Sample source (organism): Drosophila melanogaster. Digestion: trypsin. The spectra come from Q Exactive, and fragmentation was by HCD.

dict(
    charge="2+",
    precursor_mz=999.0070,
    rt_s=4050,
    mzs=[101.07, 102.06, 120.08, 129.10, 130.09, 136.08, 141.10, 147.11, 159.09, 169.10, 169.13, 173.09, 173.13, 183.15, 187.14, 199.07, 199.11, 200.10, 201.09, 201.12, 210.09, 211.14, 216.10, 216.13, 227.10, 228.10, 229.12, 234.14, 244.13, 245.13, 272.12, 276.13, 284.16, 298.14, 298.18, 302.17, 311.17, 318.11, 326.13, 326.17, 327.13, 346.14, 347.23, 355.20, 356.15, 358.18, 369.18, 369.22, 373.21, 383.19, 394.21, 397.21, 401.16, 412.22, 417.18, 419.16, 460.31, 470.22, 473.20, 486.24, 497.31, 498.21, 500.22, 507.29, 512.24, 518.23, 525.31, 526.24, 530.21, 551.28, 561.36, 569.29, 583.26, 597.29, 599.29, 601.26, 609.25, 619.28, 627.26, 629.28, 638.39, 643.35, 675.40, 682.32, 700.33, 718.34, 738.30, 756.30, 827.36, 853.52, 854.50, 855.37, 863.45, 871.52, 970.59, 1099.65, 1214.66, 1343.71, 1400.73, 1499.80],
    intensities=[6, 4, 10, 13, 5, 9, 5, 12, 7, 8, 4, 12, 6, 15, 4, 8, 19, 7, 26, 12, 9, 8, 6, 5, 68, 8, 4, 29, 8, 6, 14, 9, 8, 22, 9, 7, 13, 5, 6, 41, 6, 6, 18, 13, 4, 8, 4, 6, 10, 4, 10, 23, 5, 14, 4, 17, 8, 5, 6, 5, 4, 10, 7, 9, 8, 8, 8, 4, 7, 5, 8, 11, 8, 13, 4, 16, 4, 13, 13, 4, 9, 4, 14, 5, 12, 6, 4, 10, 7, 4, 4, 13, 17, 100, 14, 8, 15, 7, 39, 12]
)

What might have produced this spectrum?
{"AEAPEVGEDEVPVNTILSK": "confident, 99%"}

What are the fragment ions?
[(147.11, "y1"), (234.14, "y2"), (347.23, "y3"), (460.31, "y4"), (561.36, "y5"), (675.40, "y6"), (871.52, "y8"), (970.59, "y9"), (1099.65, "y10"), (1214.66, "y11"), (1343.71, "y12"), (1400.73, "y13"), (1499.80, "y14"), (863.45, "y16^2+"), (201.09, "b2"), (272.12, "b3"), (369.18, "b4"), (498.21, "b5"), (597.29, "b6"), (129.10, "y1-18"), (130.09, "y1-17"), (216.13, "y2-18"), (853.52, "y8-18"), (854.50, "y8-17"), (173.09, "a2"), (244.13, "a3"), (470.22, "a5"), (569.29, "a6"), (298.14, "int. EAP"), (311.17, "int. PVN"), (326.17, "int. PEV"), (383.19, "int. PEVG"), (397.21, "int. APEV"), (412.22, "int. PVNT"), (525.31, "int. PVNTI"), (627.26, "int. PEVGED"), (638.39, "int. PVNTIL"), (102.06, "immonium E")]

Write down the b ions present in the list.
b2, b3, b4, b5 and b6.

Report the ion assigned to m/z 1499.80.
Peak at m/z 1499.80, assigned y14: the last 14 residues (VGEDEVPVNTILSK), charge 1+.

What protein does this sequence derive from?
DDB1- and CUL4-associated factor 13 (Dmel\CG7275, Q9VUN7), residues 138 to 156 (shared; other genes: 2).